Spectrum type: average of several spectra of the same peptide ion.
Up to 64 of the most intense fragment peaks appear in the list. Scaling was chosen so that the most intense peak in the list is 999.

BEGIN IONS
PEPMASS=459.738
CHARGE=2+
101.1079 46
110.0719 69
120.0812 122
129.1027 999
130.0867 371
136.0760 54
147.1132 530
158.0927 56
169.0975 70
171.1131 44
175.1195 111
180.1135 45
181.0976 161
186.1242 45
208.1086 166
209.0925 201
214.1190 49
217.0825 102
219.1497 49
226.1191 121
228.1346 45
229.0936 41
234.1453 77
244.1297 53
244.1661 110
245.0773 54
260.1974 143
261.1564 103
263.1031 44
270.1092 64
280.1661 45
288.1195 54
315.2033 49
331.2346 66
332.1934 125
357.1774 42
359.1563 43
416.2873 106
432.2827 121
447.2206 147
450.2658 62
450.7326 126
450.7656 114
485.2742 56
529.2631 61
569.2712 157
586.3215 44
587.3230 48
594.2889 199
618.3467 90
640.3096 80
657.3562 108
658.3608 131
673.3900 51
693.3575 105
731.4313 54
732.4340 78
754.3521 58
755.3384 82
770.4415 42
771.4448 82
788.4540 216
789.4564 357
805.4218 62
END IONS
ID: QPVFDANK - 0.99
Modified residues: none
Calculated mass: 917.4607 Da
Intensity explained: 51%
Backbone bonds with an ion: 6 of 7
What each peak is: 147.1132 is y1+, 261.1564 is y2+, 332.1934 is y3+, 447.2206 is y4+, 594.2889 is y5+, 693.3575 is y6+, 226.1191 is b2+, 129.1027 is y1-H2O+, 130.0867 is y1-NH3+, 244.1297 is y2-NH3+, 208.1086 is b2-H2O+, 209.0925 is b2-NH3+, 569.2712 is b5-H2O+, 640.3096 is b6-H2O+, 754.3521 is b7-H2O+, 755.3384 is b7-NH3+, 450.7326 is precursor-H2O++, 101.1079 is imm K, 120.0812 is imm F

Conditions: The sample analysed here came from Escherichia coli. The spectra were recorded with HCD fragmentation.